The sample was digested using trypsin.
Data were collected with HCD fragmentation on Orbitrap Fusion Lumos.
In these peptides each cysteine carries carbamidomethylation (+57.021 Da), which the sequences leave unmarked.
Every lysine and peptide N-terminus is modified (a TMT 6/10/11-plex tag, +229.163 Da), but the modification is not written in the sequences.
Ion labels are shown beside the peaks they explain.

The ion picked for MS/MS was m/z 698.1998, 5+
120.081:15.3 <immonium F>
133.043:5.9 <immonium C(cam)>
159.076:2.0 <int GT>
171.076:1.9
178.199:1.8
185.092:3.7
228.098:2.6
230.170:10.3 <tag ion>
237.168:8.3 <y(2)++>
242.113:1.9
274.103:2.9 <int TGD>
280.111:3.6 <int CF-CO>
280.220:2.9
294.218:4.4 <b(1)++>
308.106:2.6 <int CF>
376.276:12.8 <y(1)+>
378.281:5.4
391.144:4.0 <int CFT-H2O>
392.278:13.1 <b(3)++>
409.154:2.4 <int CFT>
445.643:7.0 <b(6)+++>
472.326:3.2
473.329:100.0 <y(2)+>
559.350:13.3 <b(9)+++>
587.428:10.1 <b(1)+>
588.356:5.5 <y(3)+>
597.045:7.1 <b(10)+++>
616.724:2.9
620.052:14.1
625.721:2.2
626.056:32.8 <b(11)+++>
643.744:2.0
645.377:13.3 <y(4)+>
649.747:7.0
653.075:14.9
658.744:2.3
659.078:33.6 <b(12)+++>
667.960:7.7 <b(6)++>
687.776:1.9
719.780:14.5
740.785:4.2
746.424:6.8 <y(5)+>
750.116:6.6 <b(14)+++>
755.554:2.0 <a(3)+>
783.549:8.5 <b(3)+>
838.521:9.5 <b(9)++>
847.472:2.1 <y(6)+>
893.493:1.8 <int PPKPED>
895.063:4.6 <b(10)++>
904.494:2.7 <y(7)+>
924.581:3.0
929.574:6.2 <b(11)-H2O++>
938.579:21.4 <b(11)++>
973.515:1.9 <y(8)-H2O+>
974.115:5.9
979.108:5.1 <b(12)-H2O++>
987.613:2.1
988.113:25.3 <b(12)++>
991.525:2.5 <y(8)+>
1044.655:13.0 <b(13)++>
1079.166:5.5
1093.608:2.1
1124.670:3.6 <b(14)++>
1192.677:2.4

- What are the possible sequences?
  KPVPPKPEDLSVICFTSGTTGDPK
Conf.: 0.99
Alternatives: none found

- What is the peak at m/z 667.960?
  Ion: b(6)++. m/z: 667.960. Corresponds to the first 6 residues (KPVPPK), charge 2+.

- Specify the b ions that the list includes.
  b1, b3, b6, b9, b10, b11, b12, b13 and b14.

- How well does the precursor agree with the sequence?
  theoretical_mz=698.1996; error=+0.3 ppm.

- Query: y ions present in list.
  y1, y2, y3, y4, y5, y6, y7 and y8.